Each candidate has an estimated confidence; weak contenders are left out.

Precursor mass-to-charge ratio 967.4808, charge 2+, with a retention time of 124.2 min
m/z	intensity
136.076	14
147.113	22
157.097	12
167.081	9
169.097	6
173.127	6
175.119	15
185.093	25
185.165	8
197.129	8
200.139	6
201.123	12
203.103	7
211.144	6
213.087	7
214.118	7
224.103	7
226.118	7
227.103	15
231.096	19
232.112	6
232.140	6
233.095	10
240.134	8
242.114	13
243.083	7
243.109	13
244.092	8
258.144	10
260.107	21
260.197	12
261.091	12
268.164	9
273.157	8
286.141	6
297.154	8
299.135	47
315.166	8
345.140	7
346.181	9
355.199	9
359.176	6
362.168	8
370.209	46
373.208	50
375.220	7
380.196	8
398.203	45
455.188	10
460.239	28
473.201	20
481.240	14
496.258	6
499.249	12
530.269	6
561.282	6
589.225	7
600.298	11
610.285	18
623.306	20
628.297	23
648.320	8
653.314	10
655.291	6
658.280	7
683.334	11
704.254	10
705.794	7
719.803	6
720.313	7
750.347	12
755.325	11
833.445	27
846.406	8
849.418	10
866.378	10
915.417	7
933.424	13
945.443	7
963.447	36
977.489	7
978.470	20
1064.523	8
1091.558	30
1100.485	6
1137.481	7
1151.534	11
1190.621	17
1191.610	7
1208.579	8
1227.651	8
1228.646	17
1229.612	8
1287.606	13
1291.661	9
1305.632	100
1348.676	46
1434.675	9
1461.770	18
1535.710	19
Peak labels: y1 (175.119), y2 (232.140), y6 (750.347), y7 (849.418), y8 (978.470), y9 (1091.558), y10 (1190.621), y11 (1291.661), y12 (1348.676), y13 (1461.770), b2 (231.096), b3 (345.140), b4 (473.201), b2-H2O (213.087), b4-H2O (455.188), a2 (203.103)
Proposed peptides:
1. TENQLGTVIEVNEQFGR (high)
Molecular formula: C82H132N24O30
Calculated mass: 1932.9541 Da
Share of listed intensity explained: 18%
Bonds covered: 12 of 16
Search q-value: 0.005
Organism: Caenorhabditis elegans
Termini: one end was not made by the enzyme

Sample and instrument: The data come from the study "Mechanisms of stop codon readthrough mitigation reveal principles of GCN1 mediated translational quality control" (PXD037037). Organisms in this study: Caenorhabditis elegans and Homo sapiens. Digestion: trypsin. Spectra from Q Exactive HF, fragmentation method HCD.